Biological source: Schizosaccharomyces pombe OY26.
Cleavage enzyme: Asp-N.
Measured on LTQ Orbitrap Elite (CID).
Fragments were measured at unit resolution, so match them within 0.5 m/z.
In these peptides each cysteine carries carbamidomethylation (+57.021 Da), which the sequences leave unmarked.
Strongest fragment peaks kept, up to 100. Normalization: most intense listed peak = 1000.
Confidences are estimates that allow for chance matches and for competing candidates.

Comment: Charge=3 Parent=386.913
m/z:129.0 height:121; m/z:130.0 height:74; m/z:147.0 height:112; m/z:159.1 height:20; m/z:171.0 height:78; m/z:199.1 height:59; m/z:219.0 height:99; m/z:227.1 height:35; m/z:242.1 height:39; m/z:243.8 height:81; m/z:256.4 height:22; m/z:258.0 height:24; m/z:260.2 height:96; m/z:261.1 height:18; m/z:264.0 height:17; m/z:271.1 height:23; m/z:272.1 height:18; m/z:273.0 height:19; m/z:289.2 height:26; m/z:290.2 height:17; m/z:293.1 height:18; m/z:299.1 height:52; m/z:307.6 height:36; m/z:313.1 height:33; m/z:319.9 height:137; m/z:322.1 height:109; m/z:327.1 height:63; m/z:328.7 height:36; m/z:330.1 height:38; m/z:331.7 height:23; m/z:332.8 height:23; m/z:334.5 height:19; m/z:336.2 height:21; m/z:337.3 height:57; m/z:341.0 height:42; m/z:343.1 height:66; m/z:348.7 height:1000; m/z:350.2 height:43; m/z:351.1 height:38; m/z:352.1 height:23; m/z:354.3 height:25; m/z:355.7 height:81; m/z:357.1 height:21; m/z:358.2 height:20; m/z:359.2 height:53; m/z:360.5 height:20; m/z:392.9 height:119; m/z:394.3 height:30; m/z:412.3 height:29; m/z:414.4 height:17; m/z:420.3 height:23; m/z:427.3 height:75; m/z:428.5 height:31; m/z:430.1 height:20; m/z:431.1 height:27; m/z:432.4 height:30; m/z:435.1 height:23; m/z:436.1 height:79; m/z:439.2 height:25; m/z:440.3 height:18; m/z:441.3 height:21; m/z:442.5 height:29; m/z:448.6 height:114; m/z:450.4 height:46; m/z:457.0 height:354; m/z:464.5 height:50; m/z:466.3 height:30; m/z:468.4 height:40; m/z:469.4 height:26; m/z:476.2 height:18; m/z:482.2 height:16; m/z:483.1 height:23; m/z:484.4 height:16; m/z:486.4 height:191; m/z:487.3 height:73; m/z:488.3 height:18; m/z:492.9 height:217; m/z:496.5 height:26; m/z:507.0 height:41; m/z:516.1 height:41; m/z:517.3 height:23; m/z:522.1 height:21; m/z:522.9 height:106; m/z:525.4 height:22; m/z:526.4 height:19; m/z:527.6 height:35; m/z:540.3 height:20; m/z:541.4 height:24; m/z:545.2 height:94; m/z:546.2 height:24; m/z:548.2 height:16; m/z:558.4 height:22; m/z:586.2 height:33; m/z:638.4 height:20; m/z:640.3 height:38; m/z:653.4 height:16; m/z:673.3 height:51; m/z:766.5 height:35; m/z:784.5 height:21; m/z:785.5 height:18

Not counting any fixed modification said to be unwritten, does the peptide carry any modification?
Modifications to report: none.

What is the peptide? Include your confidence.
DMKGLKILIK, almost certain

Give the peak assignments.
129.0 is y(1)-H2O; 147.0 is y(1); 219.0 is a(2); 243.8 is y(4)^2+; 260.2 is y(2); 348.7 is y(9)^3+; 392.9 is y(7)^2+; 457.0 is y(8)^2+; 486.4 is y(4); 487.3 is y(4) iso1; 545.2 is b(5); 546.2 is b(5) iso1; 673.3 is b(6); 784.5 is y(7)

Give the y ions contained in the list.
y1, y2, y4, y7, y8 and y9.